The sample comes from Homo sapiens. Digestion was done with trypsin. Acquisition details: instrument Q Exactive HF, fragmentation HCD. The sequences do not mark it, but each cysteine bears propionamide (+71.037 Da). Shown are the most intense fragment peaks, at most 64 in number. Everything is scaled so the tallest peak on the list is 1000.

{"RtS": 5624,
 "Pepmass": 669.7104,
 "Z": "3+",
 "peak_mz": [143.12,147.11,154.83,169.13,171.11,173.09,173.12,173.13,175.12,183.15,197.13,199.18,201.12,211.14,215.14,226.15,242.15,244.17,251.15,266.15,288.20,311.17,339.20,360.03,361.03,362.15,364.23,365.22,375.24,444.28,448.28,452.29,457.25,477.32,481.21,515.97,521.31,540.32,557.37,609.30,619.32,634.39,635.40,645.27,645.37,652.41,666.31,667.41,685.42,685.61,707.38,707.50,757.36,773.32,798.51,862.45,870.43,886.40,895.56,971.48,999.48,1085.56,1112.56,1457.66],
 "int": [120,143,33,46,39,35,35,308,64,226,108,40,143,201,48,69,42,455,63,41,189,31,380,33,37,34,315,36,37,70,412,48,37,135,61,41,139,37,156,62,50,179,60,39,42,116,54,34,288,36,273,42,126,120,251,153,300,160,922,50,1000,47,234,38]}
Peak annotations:
y1 +K	147.11
y2 +P	244.17
y4 +SL	444.28
y5 +L	557.37
y6 +Q	685.42
y7 +L	798.51
y8 +P	895.56
y8++	448.28
b3 +ILH	364.23
b4 +I	477.32
b7 +DDY	870.43
b8 +E	999.48
b9 +L	1112.56
y2-H2O	226.15
a2	199.18
a8	971.48
int. LS-CO	173.13
int. LP-CO	183.15
int. LS	201.12
int. LP	211.14
int. LQ	242.15
int. LH	251.15
int. PLQ	339.20
int. LPLQ	452.29
int. HIDD	481.21
int. PLQLSL	652.41
Matches:
1. ILHIDDYELPLQLSLPK: high, 99%
PTMs: none
Formula: C94H151N21O27
Mass error: +0.3 ppm
Bond coverage: 11 of 16
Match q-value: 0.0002
From protein: Inactive dipeptidyl peptidase 10 (DPP10, Q8N608)